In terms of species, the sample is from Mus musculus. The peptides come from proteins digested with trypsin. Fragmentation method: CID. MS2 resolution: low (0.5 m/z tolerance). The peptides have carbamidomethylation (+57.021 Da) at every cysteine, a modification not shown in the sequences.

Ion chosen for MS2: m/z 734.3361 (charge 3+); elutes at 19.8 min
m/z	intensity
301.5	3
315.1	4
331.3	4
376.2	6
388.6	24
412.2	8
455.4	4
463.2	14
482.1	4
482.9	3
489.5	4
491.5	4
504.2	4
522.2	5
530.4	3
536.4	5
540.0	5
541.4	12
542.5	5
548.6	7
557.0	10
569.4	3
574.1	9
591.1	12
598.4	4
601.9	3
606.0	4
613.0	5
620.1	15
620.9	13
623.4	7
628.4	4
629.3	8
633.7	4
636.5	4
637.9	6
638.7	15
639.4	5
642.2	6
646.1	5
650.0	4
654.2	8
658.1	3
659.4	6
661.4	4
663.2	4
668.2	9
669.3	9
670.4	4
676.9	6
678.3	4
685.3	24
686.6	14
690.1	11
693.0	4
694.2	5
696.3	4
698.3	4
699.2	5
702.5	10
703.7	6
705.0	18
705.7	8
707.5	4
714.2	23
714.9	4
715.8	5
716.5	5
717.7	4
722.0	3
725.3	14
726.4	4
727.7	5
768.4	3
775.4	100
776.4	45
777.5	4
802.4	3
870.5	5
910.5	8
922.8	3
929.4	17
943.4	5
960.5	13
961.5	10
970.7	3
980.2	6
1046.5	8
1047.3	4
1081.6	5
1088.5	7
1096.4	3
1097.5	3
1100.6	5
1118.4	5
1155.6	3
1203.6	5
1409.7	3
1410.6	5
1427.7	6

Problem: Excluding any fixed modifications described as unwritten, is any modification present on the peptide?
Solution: No reportable modification.

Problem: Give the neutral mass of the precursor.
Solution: 2199.986 Da. Working: subtract the proton mass 1.00728 from the m/z, then multiply by 3.

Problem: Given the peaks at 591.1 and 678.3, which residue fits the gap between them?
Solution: It works out to 87.2, which fits serine (S) (residue mass 87.0).

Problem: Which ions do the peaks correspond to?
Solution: 775.4 y8, 776.4 y8 isotope, 388.6 y8++, 685.3 b6-NH3, 714.2 b13++, 705.0 b13-H2O++, 463.2 y5, 960.5 y10, 591.1 y6, 961.5 y10 isotope, 1088.5 y11, 637.9 y13++, 376.2 y4, 1203.6 y12, 678.3 y7

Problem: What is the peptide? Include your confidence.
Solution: QDSSRQPQADQGQPSQSGSGR, probability 99%

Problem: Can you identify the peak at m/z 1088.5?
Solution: Ion y11 is the peak at m/z 1088.5: the last 11 residues (QGQPSQSGSGR), charge 1+.